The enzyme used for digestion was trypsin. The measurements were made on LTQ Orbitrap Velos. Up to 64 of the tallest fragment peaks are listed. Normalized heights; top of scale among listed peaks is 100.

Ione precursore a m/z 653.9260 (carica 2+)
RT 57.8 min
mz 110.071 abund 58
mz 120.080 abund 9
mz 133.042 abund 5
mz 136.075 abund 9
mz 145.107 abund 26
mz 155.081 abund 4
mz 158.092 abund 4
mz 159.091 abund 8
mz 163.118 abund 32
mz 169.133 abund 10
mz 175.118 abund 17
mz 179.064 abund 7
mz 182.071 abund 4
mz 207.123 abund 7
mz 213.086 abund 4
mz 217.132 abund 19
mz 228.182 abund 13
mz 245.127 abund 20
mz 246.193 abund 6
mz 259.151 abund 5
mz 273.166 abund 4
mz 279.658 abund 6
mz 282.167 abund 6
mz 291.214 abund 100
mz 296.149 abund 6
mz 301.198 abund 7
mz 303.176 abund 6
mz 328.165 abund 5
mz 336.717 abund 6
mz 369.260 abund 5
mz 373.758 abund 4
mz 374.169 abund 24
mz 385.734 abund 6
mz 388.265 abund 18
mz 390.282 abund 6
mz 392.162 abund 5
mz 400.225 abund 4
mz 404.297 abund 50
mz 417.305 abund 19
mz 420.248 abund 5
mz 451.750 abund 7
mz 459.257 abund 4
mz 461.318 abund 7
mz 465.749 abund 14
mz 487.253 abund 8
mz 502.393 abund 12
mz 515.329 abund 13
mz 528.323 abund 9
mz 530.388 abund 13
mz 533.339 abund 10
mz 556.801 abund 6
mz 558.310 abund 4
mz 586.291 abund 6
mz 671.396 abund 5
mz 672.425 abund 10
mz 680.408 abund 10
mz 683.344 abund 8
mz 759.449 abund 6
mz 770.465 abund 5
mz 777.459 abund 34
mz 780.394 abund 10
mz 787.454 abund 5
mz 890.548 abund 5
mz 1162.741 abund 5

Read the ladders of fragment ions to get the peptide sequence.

For the precursor at m/z 653.9260 in charge state 2+, the neutral mass is 1305.837 Da.

y ladder as read from the C-terminus, with water plus a proton (19.018) as the base:
y1 291.214: +272.196 = K(+144.10)
y2 404.297: +113.083 = L/I
y3 533.339: +129.042 = E
y4 680.408: +147.069 = F
y5 777.459: +97.051 = P
y6 890.548: +113.089 = L/I
Spacing between the final y ion and MH+: 416.30 = K(+144.10) with the terminal +144.10

b series, N-terminal residue first, counted from a proton (1.007):
b1 417.305: +416.298 = K(+144.10) with the terminal +144.10
b2 530.388: +113.083 = L/I

[iTRAQ4plex]-K[iTRAQ4plex]LPFEIK[iTRAQ4plex] is the matched peptide, and its calculated mass is 1305.839 Da. Note that the steps do not separate L from I.

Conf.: 99%
Ion assignments:
120.080 → Imm-F
145.107 → whole tag
291.214 → y1+
374.169 → int PFE
404.297 → y2+
417.305 → b1+
487.253 → int LPFE
502.393 → a2+
515.329 → y3-H2O+
530.388 → b2+
533.339 → y3+
680.408 → y4+
759.449 → y5-H2O+
777.459 → y5+
890.548 → y6+